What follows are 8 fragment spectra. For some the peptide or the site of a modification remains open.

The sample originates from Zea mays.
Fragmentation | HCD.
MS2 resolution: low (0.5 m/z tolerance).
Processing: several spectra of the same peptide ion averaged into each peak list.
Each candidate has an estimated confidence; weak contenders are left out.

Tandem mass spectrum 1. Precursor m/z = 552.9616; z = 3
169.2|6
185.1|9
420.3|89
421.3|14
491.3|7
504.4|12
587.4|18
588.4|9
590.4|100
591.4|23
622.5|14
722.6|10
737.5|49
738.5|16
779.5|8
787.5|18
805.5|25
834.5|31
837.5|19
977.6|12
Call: SIPHTVSTPFAVSASR
Reliability: 90%
Close rivals: none
Annotated peaks: y6 590.4; y4 420.3; y7 737.5; y8 834.5; b8-H2O 805.5; y6 iso1 591.4; y7 iso1 738.5; y4 iso1 421.3; b7 722.6

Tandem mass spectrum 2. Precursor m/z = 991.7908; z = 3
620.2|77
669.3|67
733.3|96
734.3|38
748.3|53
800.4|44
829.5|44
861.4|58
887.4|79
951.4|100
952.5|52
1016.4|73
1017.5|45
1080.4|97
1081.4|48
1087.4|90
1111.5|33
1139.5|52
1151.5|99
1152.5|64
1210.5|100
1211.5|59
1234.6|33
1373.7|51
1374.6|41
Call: VADDPIHIMFAYTNSFAESMLM[+15.9949]SNPR
Reliability: 85%
Close rivals: none
Annotated peaks: b11 1210.5; y8 951.4; y10 1151.5; y9 1080.4; y6 733.3; y5 620.2; y10 iso1 1152.5; b11 iso1 1211.5; b8 861.4; b7 748.3; y8 iso1 952.5; b10 1139.5; b12 1373.7; y9 iso1 1081.4; b12 iso1 1374.6; y6 iso1 734.3

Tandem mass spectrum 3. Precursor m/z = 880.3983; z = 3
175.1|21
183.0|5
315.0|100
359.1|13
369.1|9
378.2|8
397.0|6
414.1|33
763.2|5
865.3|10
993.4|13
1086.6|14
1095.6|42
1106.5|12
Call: SSASVPSSSPNSEETSLKTEEADDGK
Reliability: 60%
Close rivals: none
Annotated peaks: b4-H2O 315.0; y21-H2O^2 1095.6; b5-H2O 414.1; b2 175.1; y7 763.2

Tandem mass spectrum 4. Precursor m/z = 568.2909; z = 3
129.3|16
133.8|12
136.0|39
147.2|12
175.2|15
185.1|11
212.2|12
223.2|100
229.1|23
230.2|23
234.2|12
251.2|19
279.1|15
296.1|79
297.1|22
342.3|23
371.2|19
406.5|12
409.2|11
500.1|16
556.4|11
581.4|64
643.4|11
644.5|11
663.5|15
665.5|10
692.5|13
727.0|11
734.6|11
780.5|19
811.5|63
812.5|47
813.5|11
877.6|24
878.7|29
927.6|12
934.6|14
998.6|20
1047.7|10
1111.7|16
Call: SYNNILAM[+15.9949]AQPLHSK
Reliability: 99%
Close rivals: none
Annotated peaks: a2 223.2; y5 581.4; imm. Y 136.0; y9 998.6; y7 780.5; y3 371.2; b2 251.2; y9^2 500.1; y10 1111.7; y6-NH3 692.5; y8 927.6; y2 234.2; y1 147.2; y10^2 556.4; y11^3 409.2

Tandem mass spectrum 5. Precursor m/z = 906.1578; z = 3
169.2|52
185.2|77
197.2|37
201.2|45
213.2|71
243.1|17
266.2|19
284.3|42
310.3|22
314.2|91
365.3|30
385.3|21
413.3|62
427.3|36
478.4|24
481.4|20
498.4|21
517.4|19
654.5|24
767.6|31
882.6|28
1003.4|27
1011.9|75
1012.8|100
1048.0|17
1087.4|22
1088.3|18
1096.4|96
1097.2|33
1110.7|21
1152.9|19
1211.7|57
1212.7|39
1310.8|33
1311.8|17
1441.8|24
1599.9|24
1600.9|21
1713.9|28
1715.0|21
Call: VLAELPAPVLNGTMVTVEDLHQELK
Reliability: 99%
Close rivals: none
Annotated peaks: y20^2 1096.4; a2 185.2; y18^2 1011.9; b2 213.2; b4 413.3; y10 1211.7; b3 284.3; y10 iso1 1212.7; y11 1310.8; y6 767.6; y7 882.6; y15 1713.9; y18-H2O^2 1003.4; y5 654.5; y14 1599.9; y12 1441.8; y20-H2O^2 1087.4; y9 1110.7; y14 iso1 1600.9; a4 385.3; y15 iso1 1715.0; a5 498.4; y12^3 481.4; y4 517.4; y21^2 1152.9; b3-H2O 266.2; y11 iso1 1311.8; y19^2 1048.0

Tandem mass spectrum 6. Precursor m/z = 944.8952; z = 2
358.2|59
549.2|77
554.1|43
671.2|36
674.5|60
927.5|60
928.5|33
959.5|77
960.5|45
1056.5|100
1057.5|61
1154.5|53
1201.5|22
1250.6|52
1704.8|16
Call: SPSDGGAVNDNYYDAESK
Reliability: 60%
Close rivals: none
Annotated peaks: y5 549.2; b7-H2O 554.1; b8 671.2; y10-NH3 1201.5; y16 1704.8

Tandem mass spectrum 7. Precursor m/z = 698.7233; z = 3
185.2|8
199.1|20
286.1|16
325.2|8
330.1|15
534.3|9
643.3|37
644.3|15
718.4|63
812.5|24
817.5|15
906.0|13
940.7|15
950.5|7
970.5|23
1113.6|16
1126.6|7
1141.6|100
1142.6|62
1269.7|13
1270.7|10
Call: VDAPTDLLKPINVGQSSALR
Reliability: 90%
Close rivals: none
Annotated peaks: y11 1141.6; y7 718.4; y11 iso1 1142.6; y6-H2O 643.3; b3 286.1; y8 817.5; y18^2 940.7; y12 1269.7; y12 iso1 1270.7

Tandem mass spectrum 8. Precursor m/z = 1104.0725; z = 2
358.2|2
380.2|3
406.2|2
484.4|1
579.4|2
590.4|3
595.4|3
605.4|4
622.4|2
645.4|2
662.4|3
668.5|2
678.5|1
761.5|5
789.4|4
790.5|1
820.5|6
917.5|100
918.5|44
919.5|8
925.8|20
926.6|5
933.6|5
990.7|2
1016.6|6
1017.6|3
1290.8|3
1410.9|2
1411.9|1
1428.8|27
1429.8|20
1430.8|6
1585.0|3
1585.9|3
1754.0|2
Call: TAQGPPAGVPTTLVPPQDTTMK
Reliability: 90%
Close rivals: none
Annotated peaks: y8 917.5; y8 iso1 918.5; y13 1428.8; y13 iso1 1429.8; y18^2 925.8; y9 1016.6; y7 820.5; b9-H2O 761.5; b7-H2O 605.4; b14 1290.8; y9 iso1 1017.6; b8-H2O 662.4; y13-H2O 1410.9; b4 358.2; y13-H2O iso1 1411.9